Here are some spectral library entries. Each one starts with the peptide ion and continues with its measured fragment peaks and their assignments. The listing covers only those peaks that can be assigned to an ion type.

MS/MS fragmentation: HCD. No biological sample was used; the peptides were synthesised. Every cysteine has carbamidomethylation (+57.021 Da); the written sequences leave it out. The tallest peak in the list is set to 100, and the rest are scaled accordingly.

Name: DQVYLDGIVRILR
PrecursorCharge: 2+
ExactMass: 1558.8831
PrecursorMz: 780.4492
# mz;RelativeIntensity;annotation
1385.7881;8;b12
1299.7733;2;y11-NH3
1200.7152;5;y10-NH3
1159.6003;2;b10
1037.6423;3;y9-NH3
941.5922;1;y8
924.5732;5;y8-NH3
826.5624;22;y7
809.5336;2;y7-NH3
771.9396;17;precursor-NH3++
771.4520;8;precursor-H2O++
734.3384;9;b6
722.9360;76;y12++
714.4287;6;y12-NH3++
713.9312;3;y12-H2O++
658.9067;2;y11++
639.4380;2;y5-NH3
619.3092;3;b5
609.3715;2;y10++
540.3613;1;y4-NH3
527.8413;1;y9++
506.2279;5;b4
491.2514;1;internal VYLD
471.3037;1;y8++
413.7849;100;y7++
401.2845;2;y3
343.1620;11;b3
288.2024;2;y2
244.0926;10;b2
175.1191;12;y1
P(correct): 99%